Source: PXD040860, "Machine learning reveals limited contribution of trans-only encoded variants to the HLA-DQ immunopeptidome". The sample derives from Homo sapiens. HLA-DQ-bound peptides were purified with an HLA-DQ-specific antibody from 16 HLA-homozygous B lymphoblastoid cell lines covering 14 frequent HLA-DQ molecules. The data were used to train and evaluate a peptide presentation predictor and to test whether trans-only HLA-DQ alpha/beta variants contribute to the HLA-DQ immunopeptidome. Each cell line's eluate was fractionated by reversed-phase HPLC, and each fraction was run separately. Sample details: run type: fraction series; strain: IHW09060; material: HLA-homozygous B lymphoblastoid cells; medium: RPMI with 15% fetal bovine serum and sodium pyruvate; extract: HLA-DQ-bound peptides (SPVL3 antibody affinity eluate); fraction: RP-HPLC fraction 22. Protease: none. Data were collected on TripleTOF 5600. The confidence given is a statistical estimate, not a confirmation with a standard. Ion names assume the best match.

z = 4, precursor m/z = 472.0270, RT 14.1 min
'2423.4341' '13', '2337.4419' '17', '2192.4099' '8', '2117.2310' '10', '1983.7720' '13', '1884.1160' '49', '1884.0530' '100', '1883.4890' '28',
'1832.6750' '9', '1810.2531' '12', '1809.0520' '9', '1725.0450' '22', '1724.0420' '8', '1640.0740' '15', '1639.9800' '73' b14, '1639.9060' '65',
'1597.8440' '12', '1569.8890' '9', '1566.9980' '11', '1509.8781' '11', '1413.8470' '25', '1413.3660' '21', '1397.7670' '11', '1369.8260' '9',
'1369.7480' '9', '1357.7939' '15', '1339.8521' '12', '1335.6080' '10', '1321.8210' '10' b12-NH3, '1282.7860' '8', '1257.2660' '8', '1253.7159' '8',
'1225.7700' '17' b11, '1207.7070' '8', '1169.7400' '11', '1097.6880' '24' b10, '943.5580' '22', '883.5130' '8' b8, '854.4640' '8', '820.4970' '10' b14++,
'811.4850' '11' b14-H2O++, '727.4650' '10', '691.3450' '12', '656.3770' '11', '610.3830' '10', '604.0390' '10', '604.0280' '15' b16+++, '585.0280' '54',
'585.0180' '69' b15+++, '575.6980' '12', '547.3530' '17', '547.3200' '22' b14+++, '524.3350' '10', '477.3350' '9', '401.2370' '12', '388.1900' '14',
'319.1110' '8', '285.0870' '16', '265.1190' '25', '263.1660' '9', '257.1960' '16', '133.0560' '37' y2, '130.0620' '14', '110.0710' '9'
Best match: RKVTKGNVTIKIWDIGG
Match probability: 90%
Monoisotopic mass: 1884.0945 Da
Intensity explained: 25%
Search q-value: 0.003
Source protein: ADP-ribosylation factor-like protein 8B (ARL8B, Q9NVJ2)
Protein positions: 58-74
Protein's organism: Homo sapiens
Neutral mass: 1884.079 Da
Stretches of unproven order: R1-V8, T9-I10, I12-D14